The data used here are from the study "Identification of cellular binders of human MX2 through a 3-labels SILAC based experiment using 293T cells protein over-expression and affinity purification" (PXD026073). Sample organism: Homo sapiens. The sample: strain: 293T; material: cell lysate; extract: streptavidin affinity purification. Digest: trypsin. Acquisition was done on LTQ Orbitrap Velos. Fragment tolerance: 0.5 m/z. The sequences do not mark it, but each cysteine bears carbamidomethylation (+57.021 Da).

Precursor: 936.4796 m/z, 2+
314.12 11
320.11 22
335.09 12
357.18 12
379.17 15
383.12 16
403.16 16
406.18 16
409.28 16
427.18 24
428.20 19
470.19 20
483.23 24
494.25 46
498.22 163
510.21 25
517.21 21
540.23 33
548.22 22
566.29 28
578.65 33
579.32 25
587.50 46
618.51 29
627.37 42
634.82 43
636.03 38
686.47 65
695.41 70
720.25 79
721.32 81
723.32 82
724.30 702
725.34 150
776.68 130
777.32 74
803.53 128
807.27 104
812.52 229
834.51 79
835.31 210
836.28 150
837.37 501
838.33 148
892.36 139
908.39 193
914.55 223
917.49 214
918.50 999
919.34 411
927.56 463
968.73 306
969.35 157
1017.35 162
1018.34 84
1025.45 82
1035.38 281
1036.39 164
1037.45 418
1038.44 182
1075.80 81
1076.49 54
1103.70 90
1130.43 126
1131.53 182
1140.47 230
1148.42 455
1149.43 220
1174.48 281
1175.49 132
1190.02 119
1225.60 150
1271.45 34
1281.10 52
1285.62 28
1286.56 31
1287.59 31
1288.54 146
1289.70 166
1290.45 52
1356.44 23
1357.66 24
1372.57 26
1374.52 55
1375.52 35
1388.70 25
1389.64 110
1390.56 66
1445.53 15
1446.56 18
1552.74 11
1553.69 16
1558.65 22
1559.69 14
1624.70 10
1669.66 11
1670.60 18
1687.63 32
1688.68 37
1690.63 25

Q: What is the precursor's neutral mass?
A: Result 1870.945 Da; calc: (m/z − 1.00728) × 2.

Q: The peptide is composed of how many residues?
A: Number of residues: 16.

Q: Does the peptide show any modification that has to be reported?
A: Yes, it bears a heavy SILAC label on R16.

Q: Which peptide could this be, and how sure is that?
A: TFAYTNHTVLPEALER(+10.01)
Reliability: 99%
Runners-up: n/a

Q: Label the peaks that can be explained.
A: y2 314.12, b3 320.11, y3 427.18, b4 483.23, y4 498.22, y5 627.37, y12 2+ 695.41, b13 2+ 723.32, y6 724.30, y6 13C 725.34, y14-H2O 2+ 803.53, a7 807.27, y14 2+ 812.52, b7 835.31, y7 837.37, y7 13C 838.33, p-H2O 2+ 927.56, b9-H2O 1017.35, b9 1035.38, b9 13C 1036.39, y9 1037.45, y9 13C 1038.44, b10-H2O 1130.43, b10-NH3 1131.53, b10 1148.42, b10 13C 1149.43, y10 1174.48, y10 13C 1175.49, y11 1288.54, b12-NH3 1357.66, y12-NH3 1372.57, b12 1374.52, b12 13C 1375.52, y12 1389.64, y12 13C 1390.56, b14 1558.65, b14 13C 1559.69, b15 1687.63, b15 13C 1688.68

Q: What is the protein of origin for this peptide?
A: Glycogen phosphorylase, liver form (PYGL, P06737), residues 372 to 387.